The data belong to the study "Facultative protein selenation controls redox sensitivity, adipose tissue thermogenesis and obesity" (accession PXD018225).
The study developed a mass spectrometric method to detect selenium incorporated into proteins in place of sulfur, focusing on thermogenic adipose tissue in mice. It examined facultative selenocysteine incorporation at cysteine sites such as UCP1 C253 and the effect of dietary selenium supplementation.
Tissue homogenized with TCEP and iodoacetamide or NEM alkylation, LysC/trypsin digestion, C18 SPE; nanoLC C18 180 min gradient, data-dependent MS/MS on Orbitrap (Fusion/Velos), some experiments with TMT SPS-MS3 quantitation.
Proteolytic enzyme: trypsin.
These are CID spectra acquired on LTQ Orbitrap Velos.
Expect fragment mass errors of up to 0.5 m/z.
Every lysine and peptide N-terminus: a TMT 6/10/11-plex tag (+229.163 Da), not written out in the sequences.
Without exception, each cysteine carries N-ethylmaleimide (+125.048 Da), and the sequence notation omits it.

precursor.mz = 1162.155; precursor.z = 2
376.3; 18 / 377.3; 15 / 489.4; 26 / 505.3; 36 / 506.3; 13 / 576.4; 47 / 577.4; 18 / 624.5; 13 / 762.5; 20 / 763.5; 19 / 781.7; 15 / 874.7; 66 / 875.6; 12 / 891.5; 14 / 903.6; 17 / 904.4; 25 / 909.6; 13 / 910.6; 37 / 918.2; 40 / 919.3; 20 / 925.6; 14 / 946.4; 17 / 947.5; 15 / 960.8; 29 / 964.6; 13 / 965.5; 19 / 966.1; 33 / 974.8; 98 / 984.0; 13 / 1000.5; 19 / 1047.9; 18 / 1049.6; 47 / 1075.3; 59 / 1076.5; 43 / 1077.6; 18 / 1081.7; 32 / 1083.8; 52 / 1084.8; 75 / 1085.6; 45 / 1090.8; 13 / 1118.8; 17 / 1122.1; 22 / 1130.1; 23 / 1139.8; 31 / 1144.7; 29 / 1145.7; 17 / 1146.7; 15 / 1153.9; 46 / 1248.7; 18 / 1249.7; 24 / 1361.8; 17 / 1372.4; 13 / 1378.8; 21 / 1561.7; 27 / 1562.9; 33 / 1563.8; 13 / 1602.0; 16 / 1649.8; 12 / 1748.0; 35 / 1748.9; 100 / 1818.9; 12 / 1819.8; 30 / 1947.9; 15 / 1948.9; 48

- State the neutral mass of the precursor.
  2322.295 Da, which is the difference m/z − 1.00728 multiplied by 2.

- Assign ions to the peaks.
  376.3 (y1+ +K) | 489.4 (y2+ +I) | 762.5 (y4+ +SW) | 891.5 (y5+ +E) | 1248.7 (y6+ +K) | 1748.0 (y11+) | 874.7 (y11++) | 1818.9 (y12+ +A) | 505.3 (b2+ +FQ) | 576.4 (b3+ +A) | 946.4 (b7+) | 1075.3 (b8+ +E) | 1561.7 (b10+ +KE) | 918.2 (b12++ +SW) | 1947.9 (b13+ +I) | 506.3 (b2+ M+1) | 577.4 (b3+ M+1) | 1076.5 (b8+ M+1) | 1562.9 (b10+ M+1)

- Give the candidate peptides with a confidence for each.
  FQAPSGEEKESWIK
Match confidence: 0.99
Also possible: none found

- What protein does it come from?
  Pleckstrin homology domain-containing family O member 2 (Plekho2, Q8K124), residues 100 to 113.

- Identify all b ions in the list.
  b2, b3, b7, b8, b10, b12 and b13.